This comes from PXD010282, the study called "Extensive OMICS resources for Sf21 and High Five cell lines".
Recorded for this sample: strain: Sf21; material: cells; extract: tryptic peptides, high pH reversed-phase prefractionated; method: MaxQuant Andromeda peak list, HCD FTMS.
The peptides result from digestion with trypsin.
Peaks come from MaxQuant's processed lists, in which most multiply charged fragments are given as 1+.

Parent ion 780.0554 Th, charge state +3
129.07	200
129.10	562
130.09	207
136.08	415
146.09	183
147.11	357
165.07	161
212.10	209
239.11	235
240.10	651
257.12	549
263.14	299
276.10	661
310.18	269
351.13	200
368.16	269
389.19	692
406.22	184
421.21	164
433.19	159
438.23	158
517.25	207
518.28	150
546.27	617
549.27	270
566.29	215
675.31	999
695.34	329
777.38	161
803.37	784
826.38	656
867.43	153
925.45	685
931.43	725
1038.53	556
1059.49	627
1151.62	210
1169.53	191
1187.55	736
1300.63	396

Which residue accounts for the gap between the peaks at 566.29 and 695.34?
They sit 129.05 apart, and that matches glutamate (E) (residue mass 129.04).

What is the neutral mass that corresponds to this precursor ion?
That works out to 2337.144 Da: (m/z − 1.00728) × 3.

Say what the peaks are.
129.10 = y1-H2O; 130.09 = y1-NH3; 136.08 = imm Y; 147.11 = y1; 257.12 = int QQ; 310.18 = y2; 421.21 = y3-NH3; 433.19 = b3; 438.23 = y3; 518.28 = a4; 546.27 = b4; 549.27 = y4-NH3; 566.29 = y4; 675.31 = b5; 695.34 = y5; 803.37 = b6; 826.38 = y6; 867.43 = b7-CH4SO; 925.45 = y7; 931.43 = b7; 1038.53 = y8; 1059.49 = b8; 1151.62 = y9; 1169.53 = b9-H2O; 1187.55 = b9; 1300.63 = b10

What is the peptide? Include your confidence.
REM(ox)IEQQQQLLVMEQQYK
ID confidence: almost certain
Close rivals: none in contention